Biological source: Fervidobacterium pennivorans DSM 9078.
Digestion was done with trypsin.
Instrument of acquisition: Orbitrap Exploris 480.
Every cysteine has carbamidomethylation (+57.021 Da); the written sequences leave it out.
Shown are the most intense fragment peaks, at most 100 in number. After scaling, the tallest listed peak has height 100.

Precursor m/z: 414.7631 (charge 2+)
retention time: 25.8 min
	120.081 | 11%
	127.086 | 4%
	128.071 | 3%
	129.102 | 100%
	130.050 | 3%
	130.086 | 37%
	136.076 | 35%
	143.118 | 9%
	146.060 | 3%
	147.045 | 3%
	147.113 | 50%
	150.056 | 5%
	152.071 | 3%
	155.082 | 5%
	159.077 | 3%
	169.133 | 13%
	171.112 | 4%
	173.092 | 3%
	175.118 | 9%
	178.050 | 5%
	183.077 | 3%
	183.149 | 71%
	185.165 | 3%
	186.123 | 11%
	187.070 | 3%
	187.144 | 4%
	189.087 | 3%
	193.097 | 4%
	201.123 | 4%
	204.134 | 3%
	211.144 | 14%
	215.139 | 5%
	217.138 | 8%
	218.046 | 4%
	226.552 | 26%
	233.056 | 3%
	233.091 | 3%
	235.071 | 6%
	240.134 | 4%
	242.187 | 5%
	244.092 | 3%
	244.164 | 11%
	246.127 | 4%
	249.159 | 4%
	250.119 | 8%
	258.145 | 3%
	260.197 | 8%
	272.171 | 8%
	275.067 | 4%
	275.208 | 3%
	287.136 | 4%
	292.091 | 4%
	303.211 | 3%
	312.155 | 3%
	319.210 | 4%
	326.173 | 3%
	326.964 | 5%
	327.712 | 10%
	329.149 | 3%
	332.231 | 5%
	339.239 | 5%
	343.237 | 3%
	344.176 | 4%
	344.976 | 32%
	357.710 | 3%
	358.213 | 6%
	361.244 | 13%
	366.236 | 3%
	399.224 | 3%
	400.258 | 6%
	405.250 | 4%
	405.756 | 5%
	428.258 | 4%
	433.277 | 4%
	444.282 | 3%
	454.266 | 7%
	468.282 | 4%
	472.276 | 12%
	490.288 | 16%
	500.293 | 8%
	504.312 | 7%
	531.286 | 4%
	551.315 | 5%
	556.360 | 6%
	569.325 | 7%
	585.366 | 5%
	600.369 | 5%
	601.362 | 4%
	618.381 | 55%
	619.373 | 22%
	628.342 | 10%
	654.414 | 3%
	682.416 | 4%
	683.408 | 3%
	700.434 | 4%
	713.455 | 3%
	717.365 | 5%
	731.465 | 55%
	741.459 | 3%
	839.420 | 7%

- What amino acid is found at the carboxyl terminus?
  Lysine (K)

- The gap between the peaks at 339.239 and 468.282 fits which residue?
  It works out to 129.043, which fits glutamate (E) (residue mass 129.043).

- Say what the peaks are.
    129.102 y(1)-H2O
  130.086 y(1)-NH3
  147.113 y(1)
  183.149 a(2)
  211.144 b(2)
  242.187 y(2)-H2O
  260.197 y(2)
  339.239 b(3)
  343.237 y(3)-H2O
  361.244 y(3)
  366.236 y(6)^2
  405.756 precursor-H2O^2
  468.282 b(4)
  472.276 y(4)-H2O
  490.288 y(4)
  551.315 b(5)-H2O
  569.325 b(5)
  600.369 y(5)-H2O
  618.381 y(5)
  654.414 a(6)
  682.416 b(6)
  713.455 y(6)-H2O
  731.465 y(6)

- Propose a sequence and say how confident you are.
  PLKETLK - very high, 99%

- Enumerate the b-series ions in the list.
  b2, b3, b4, b5 and b6.